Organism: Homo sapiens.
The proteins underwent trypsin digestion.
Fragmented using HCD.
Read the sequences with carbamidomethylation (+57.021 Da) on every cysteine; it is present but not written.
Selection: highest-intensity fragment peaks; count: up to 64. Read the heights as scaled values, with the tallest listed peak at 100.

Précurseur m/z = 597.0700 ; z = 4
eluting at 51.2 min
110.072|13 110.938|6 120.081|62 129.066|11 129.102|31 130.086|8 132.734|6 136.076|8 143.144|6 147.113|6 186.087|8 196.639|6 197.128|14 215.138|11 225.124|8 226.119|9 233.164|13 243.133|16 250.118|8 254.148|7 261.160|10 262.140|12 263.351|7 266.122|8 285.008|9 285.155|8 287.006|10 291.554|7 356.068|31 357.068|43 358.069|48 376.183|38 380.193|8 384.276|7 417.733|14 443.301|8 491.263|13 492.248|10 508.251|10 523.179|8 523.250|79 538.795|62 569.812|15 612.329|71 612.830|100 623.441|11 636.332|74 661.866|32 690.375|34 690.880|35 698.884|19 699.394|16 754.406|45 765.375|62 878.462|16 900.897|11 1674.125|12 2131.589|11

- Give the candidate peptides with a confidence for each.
  LEHQGIRIEFVGQIELFNDK
P(correct): 0.99

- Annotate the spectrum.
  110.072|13 [imm(H)] 110.938|6 [?] 120.081|62 [imm(F)] 129.066|11 [?] 129.102|31 [y1-H2O] 130.086|8 [y1-NH3] 132.734|6 [?] 136.076|8 [?] 143.144|6 [?] 147.113|6 [y1] 186.087|8 [internal QG] 196.639|6 [?] 197.128|14 [?] 215.138|11 [a2] 225.124|8 [b2-H2O] 226.119|9 [?] 233.164|13 [internal LF-CO] 243.133|16 [b2] 250.118|8 [?] 254.148|7 [?] 261.160|10 [internal LF] 262.140|12 [y2] 263.351|7 [?] 266.122|8 [internal HQ] 285.008|9 [?] 285.155|8 [internal VGQ] 287.006|10 [?] 291.554|7 [?] 356.068|31 [?] 357.068|43 [?] 358.069|48 [?] 376.183|38 [y3] 380.193|8 [b3] 384.276|7 [?] 417.733|14 [b7 2+] 443.301|8 [?] 491.263|13 [?] 492.248|10 [?] 508.251|10 [b4] 523.179|8 [?] 523.250|79 [y4] 538.795|62 [b9 2+] 569.812|15 [?] 612.329|71 [b10 2+] 612.830|100 [b10 2+ isotope] 623.441|11 [?] 636.332|74 [y5] 661.866|32 [b11 2+] 690.375|34 [b12 2+] 690.880|35 [b12 2+ isotope] 698.884|19 [?] 699.394|16 [?] 754.406|45 [b13 2+] 765.375|62 [y6] 878.462|16 [y7] 900.897|11 [?] 1674.125|12 [?] 2131.589|11 [?]

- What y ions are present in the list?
  y1, y2, y3, y4, y5, y6 and y7.

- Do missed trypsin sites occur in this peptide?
  Total missed: 1 (after R7).

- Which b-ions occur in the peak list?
  b2, b3, b4, b7, b9, b10, b11, b12 and b13.